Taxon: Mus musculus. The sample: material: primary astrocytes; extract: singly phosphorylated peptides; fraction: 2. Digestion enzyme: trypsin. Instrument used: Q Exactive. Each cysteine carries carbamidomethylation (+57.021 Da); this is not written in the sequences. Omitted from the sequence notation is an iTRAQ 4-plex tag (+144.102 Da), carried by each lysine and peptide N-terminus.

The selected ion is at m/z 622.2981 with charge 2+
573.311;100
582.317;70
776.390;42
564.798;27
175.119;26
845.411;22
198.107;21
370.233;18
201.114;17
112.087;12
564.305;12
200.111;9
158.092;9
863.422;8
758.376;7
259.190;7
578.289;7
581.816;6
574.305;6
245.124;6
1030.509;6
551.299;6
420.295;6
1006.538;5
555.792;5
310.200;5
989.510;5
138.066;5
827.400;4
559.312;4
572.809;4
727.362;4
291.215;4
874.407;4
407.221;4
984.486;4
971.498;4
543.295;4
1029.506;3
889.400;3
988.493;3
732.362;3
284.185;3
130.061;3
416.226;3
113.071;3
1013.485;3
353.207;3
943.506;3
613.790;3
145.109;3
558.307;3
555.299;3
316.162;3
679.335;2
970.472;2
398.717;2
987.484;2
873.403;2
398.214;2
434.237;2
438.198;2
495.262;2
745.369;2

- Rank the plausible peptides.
  RS[Phospho]PTGSTASR (high)

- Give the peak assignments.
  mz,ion
112.09,immonium R-NH3
145.11,tag ion
158.09,y_1-NH3
175.12,y_1
245.12,y_2-NH3
316.16,y_3-NH3
370.23,b_2-H3PO4
407.22,b_7-H3PO4++
416.23,y_4-H2O
434.24,y_4
573.31,precursor-H3PO4++
578.29,y_6
613.79,precursor-NH3++
679.34,y_7
758.38,y_8-H2O
776.39,y_8
845.41,y_9-H3PO4
971.50,b_9-H3PO4